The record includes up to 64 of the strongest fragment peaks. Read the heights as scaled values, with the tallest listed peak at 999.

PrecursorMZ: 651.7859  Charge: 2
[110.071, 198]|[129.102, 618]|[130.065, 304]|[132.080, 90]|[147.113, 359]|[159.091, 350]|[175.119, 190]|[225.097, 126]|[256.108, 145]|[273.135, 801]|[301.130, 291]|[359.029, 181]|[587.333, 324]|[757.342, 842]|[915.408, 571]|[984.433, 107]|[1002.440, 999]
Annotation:
y1 175.119
y6 757.342
y8 915.408
y9 1002.440
b2 301.130
y9-H2O 984.433
a2 273.135
immonium W 159.091
Best candidate: NWSGTPNNPC[+57.0215]R (very likely)
Theoretical neutral mass: 1301.5571 Da
Precursor mass error: +0.1 ppm
Matched intensity: 64%
Bond coverage: 4 of 10
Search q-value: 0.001
From protein: Transmembrane 9 superfamily member (A0A3Q7GYM5)
Organism: Solanum lycopersicum
Precursor neutral mass: 1301.557 Da
Order taken from the database: N1-W2, G4-T5, P6-C10

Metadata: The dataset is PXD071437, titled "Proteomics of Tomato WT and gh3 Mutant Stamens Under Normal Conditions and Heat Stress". Derived from Solanum lycopersicum. Experimental condition: strain: Micro-Tom; material: stamens from 10 mm floral buds. The proteins underwent trypsin digestion. The instrument was Q Exactive.